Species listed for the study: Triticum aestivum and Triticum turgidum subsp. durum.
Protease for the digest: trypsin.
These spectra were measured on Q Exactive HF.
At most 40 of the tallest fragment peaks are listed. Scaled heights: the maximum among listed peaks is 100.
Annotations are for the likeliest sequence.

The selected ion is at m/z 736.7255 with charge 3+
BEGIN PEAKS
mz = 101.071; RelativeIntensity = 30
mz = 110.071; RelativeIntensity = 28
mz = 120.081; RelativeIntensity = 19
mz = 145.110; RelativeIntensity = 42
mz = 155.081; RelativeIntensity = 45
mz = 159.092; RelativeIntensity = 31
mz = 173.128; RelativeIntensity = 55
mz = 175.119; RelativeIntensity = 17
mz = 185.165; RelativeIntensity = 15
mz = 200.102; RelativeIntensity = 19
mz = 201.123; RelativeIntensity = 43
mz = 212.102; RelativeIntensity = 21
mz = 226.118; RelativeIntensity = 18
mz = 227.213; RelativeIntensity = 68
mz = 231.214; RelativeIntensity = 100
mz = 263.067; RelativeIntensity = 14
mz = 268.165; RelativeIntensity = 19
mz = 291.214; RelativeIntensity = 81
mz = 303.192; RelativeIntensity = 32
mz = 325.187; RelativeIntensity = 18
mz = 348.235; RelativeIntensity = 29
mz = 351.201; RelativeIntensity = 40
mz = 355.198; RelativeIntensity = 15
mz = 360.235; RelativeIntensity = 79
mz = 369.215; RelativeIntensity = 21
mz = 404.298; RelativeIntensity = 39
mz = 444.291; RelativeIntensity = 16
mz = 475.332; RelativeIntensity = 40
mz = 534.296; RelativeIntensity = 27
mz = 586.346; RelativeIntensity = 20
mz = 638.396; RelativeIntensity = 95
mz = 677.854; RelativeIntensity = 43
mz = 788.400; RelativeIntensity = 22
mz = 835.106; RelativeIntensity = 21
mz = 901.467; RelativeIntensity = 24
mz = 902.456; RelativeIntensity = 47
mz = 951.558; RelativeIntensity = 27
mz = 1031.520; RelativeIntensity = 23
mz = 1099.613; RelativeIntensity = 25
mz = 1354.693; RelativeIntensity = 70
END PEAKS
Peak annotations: imm H at 110.071, whole tag at 145.110, b_2 at 155.081, b_3 at 268.165, y_1 at 291.214, internal PNL at 325.187, y_2 at 348.235, b_4-H2O at 351.201, b_4 at 369.215, y_4 at 586.346, y_11 2+ at 677.854, y_6 at 788.400, y_11 at 1354.693
Best match: PGLTIGDTVPNLELDSTHGK[iTRAQ4plex]
Assignment confidence: strong, 90%
Mods: an iTRAQ 4-plex tag on K20; Molecular formula: C93[13C]3H158N25[15N]O33; Precursor error: -0.4 ppm; Intensity explained: 33%; Cleavages seen: 8 of 19; Neutral mass: 2207.155 Da